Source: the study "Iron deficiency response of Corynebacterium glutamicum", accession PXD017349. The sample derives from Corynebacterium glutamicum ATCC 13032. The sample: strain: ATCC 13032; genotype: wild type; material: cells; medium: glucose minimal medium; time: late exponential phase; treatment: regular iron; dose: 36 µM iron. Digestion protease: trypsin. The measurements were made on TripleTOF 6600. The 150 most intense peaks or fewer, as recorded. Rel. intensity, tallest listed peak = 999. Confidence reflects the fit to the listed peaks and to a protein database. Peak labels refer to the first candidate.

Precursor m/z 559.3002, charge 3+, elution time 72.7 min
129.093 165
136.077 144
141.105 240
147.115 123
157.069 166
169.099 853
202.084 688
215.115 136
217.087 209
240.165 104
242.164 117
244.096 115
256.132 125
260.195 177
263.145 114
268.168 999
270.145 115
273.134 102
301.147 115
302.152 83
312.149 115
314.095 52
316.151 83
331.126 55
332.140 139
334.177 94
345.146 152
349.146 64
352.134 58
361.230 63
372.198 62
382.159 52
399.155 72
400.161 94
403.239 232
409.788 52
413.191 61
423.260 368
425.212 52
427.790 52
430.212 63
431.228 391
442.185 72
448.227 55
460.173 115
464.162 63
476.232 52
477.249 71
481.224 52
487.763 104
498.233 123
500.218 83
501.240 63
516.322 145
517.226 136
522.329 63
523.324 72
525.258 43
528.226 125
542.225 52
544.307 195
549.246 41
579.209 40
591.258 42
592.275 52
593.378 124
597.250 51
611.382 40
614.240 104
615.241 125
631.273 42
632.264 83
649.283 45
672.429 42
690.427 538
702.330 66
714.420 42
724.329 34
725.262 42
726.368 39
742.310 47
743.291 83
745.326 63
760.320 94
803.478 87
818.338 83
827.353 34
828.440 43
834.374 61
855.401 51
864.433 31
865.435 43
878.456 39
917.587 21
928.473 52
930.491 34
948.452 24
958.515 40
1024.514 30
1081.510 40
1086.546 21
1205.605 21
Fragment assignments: y1 at 147.115 | y2 at 260.195 | y3 at 423.260 | y4 at 522.329 | y5 at 593.378 | y6 at 690.427 | b2 at 202.084 | b3 at 301.147 | b5 at 517.226 | b6 at 632.264 | b7 at 760.320 | b4-NH3 at 399.155 | b6-H2O at 614.240 | b7-H2O at 742.310 | b7-NH3 at 743.291 | b8-H2O at 855.401 | internal PAV at 268.168 | internal VDT at 316.151 | internal AVY at 334.177 | internal PAVY at 431.228 | imm(Y) at 136.077
Interpretation: SNVDTDQIIPAVYLK
Chance of being right: 99%
Mass error: -2.4 ppm | Explained intensity: 39% | Bond coverage: 11 of 14 | From protein: 3-isopropylmalate dehydratase small subunit (leuD, Q8NQV7) | Protein's organism: Corynebacterium glutamicum | Precursor neutral mass: 1674.879 Da | Stretches of unproven order: S1-N2, D4-T5